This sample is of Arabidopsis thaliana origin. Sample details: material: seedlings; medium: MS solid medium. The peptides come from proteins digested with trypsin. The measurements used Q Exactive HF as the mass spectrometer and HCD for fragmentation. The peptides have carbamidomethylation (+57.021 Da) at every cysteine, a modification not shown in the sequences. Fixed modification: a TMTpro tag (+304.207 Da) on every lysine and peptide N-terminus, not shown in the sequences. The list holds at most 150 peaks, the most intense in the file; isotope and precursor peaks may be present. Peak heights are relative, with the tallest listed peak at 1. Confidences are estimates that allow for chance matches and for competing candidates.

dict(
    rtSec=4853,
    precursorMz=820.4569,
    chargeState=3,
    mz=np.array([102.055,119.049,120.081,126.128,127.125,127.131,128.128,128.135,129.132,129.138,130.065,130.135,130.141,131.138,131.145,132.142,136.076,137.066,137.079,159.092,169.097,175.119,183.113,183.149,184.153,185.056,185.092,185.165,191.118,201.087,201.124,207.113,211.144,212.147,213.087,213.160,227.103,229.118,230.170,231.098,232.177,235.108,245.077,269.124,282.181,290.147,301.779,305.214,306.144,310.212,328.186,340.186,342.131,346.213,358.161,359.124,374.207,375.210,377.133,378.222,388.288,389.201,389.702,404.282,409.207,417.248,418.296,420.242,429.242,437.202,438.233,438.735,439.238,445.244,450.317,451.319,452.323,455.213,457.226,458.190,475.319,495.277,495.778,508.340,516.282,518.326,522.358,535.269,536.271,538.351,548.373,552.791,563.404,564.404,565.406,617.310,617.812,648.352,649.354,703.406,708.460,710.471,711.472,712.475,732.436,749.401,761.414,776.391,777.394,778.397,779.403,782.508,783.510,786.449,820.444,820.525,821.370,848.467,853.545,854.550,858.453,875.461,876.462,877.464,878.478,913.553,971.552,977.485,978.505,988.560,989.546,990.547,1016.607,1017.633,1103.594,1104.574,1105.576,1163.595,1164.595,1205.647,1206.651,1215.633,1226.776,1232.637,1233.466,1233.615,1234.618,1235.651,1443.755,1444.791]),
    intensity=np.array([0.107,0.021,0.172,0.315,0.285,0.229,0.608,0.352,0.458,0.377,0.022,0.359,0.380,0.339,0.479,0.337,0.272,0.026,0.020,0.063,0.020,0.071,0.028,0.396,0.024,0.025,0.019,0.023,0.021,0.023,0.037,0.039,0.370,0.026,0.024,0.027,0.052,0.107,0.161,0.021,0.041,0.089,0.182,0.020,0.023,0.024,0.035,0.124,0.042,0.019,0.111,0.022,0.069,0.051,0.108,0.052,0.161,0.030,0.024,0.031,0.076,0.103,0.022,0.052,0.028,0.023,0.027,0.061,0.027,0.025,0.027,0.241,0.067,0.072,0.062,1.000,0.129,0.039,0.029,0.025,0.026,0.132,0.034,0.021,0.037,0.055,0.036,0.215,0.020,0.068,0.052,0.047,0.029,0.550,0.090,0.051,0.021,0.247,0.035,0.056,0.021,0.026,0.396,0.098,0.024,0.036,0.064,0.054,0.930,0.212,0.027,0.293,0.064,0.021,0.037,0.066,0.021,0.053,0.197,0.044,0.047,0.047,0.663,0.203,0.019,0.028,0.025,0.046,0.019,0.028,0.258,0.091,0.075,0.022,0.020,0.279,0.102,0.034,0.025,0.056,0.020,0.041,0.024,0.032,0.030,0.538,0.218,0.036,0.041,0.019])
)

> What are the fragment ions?
y1 +K: 451.319
y2 +L: 564.404
y3 +F: 711.472
y4 +A: 782.508
y5 +A: 853.545
y6 +Y: 1016.607
b1 +D: 420.242
b2 +D: 535.269
b3 +I: 648.352
b4 +E: 777.394
b5 +V: 876.462
b6 +L: 989.546
b7 +D: 1104.574
b8 +E: 1233.615
b10 +PL: 1443.755
b5-18: 858.453
a4: 749.401
a5: 848.467
internal PL-28: 183.149
internal VL-28: 185.165
internal DI-28: 201.124
internal YA-28: 207.113
internal PL: 211.144
internal VL: 213.160
internal EP: 227.103
internal DI: 229.118
internal YA: 235.108
internal DE: 245.077
internal AAF: 290.147
internal YAA: 306.144
internal VLD: 328.186
internal EPL: 340.186
internal DEP: 342.131
internal DIE: 358.161
internal PLY: 374.207
internal PLYA: 445.244
internal LDEP: 455.213
internal DIEV: 457.226
internal PLYAA: 516.282
immonium E: 102.055
immonium F: 120.081
immonium Y: 136.076
intact tag: 305.214
tag reporter: 126.128
tag reporter: 127.125
tag reporter: 127.131
tag reporter: 128.128
tag reporter: 128.135
tag reporter: 129.132
tag reporter: 129.138
tag reporter: 130.135
tag reporter: 130.141
tag reporter: 131.138
tag reporter: 131.145
tag reporter: 132.142
immonium Y isotope: 137.079
internal PL-28 isotope: 184.153
internal PL isotope: 212.147
internal PLY isotope: 375.210
y1 isotope: 452.323
b2 isotope: 536.271
y2 isotope: 565.406
b3 isotope: 649.354
y3 isotope: 712.475
b4 isotope: 778.397
b4 2nd isotope: 779.403
y4 isotope: 783.510
y5 isotope: 854.550
b5 isotope: 877.464
b6 isotope: 990.547
b7 isotope: 1105.576
b8 isotope: 1234.618

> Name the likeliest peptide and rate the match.
  DDIEVLDEPLYAAFLK (secure)

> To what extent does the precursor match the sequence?
The calculated m/z comes out at 820.4570, for an error of -0.1 ppm.

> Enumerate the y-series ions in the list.
y1, y2, y3, y4, y5 and y6.

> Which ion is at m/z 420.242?
m/z 420.242 is due to b1, that is, the first residue (D), charge 1+.